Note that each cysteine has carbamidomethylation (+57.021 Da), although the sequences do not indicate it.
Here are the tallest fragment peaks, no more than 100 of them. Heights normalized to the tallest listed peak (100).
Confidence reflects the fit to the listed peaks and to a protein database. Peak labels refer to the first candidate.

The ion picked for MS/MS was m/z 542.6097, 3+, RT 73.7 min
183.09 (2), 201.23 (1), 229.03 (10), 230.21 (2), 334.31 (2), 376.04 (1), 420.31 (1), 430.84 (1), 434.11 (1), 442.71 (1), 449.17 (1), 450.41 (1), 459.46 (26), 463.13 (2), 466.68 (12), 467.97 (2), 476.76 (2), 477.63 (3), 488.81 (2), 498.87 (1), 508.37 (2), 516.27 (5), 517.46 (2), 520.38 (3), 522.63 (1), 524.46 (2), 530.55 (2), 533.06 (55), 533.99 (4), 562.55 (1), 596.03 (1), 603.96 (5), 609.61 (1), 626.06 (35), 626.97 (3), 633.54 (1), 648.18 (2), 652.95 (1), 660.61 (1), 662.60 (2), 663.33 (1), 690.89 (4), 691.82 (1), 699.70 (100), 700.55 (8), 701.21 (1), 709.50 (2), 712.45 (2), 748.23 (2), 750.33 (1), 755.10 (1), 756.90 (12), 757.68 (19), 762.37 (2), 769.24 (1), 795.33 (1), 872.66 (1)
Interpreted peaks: y9++ = 459.46; y10++ = 533.06; y11++ = 626.06; y12++ = 699.70; y12+++ = 466.68; y13++ = 756.90; b2+ = 229.03
Sequence: IDFWFGNSGDIAKR (strong, 90%)
Modifications: none | Formula: C75H108N20O21 | Monoisotopic mass: 1624.7998 Da | Share of listed intensity explained: 69% | Measured neutral mass: 1624.807 Da

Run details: Bacteroid proteomes of near isogenic Rhizobium leguminosarum strains were compared between pea nodules (bv. viciae A34) and common bean nodules (bv. phaseoli 4292). Absolute protein abundance was measured with a Hi3 spike-in standard, using three biological replicates each run three times. Experimental condition: material: root nodule bacteroids. Protease used: trypsin. Which instrument and fragmentation? LTQ Orbitrap and CID. MS2 resolution: low (0.5 m/z tolerance).